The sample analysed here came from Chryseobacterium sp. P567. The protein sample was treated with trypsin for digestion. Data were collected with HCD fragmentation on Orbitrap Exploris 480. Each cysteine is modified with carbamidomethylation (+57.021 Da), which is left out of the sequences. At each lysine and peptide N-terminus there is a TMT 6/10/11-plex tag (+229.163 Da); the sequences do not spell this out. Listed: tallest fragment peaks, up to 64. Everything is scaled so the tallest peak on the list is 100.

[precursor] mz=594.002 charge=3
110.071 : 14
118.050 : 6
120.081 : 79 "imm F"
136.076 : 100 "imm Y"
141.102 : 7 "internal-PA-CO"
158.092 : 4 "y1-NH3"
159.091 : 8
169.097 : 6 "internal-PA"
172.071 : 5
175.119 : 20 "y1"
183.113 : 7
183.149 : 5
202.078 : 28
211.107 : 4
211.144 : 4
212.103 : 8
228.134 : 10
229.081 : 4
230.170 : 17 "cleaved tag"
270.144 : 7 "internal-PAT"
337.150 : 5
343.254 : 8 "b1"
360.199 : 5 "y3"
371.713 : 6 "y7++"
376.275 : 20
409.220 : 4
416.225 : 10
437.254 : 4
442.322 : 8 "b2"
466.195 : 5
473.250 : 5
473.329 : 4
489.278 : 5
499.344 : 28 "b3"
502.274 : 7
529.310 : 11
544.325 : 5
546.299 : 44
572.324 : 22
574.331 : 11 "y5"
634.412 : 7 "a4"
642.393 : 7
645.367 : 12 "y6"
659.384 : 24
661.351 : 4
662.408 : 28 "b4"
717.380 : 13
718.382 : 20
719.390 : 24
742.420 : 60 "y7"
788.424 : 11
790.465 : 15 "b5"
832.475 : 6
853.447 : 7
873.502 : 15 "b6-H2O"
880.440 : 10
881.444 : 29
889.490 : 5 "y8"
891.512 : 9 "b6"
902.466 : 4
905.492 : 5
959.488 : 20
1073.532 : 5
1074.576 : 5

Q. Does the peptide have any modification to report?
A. Nope.

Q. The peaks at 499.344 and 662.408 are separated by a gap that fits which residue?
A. The gap equals 163.064 and corresponds to tyrosine (Y), which has a residue mass of 163.063.

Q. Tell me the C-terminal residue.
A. The residue is arginine (R).

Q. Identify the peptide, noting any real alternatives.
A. IVGYQTFPATIQGR - 99%

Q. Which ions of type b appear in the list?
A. b1, b2, b3, b4, b5 and b6.

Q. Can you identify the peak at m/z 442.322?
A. The ion observed at m/z 442.322 is b2. It represents the first 2 residues (IV), charge 1+.